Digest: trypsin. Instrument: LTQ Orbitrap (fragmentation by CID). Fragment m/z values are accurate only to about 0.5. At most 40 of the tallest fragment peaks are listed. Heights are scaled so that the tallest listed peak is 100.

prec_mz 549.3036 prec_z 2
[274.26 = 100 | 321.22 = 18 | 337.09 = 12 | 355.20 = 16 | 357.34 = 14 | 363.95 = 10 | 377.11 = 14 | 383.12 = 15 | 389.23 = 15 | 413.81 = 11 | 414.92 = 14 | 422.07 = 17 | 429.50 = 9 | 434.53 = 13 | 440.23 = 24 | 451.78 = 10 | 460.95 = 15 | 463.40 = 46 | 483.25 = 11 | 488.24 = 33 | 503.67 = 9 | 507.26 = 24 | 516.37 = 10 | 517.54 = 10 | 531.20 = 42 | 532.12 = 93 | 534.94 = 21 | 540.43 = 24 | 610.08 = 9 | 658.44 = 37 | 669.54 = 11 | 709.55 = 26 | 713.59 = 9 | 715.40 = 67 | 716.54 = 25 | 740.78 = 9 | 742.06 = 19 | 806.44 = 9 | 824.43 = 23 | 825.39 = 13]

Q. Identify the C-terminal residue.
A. Arginine, symbol R.

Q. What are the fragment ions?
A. y2 (274.26) | y3 (389.23) | y4 (488.24) | y6 (658.44) | y7 (715.40) | y8++ (414.92) | y9++ (463.40) | b4 (383.12) | b5 (440.23) | b9 (824.43) | b9-H2O (806.44) | a4 (355.20) | p-H2O++ (540.43) | y7 isotope (716.54) | b9 isotope (825.39)

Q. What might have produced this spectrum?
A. DGPLGIGVDVR (0.99)